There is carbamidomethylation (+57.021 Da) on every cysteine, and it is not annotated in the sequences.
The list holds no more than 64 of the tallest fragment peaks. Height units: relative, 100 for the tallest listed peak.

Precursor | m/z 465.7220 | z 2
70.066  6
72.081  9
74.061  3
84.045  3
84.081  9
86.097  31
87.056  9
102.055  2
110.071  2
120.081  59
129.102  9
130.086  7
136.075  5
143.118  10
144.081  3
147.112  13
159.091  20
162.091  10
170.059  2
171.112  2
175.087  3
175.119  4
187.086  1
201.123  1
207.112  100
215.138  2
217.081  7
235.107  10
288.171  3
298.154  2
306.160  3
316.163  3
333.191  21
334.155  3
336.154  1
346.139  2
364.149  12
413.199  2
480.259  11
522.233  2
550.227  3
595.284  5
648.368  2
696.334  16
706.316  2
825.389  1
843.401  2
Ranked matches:
1. SFTDFWK | 0.99
PTMs: none
Calculated mass: 929.4283 Da
Cleavages seen: 6 of 6
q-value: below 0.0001
Protein match: Phosphoribosylformylglycinamidine cyclo-ligase (PHATRDRAFT_47067, B7G2B9)
Observed mass: 929.429 Da
Peak assignments: 207.112 -> a2, 120.081 -> imm(F), 333.191 -> y2, 159.091 -> imm(W), 696.334 -> y5, 147.112 -> y1, 364.149 -> internal FTD, 480.259 -> y3, 235.107 -> b2, 84.081 -> imm(K-17), 129.102 -> y1-18, 130.086 -> y1-17, 217.081 -> internal TD, 595.284 -> y4, 74.061 -> imm(T), 316.163 -> y2-17, 306.160 -> internal FW-28, 334.155 -> internal FW, 550.227 -> internal TDFW, 843.401 -> y6, 346.139 -> internal FTD-18, 413.199 -> y6-18^2, 336.154 -> b3, 825.389 -> y6-18

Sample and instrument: The origin of the sample is Phaeodactylum tricornutum. Sample conditions: material: cells. The peptides result from digestion with trypsin. The experiment used Q Exactive Plus as its mass spectrometer.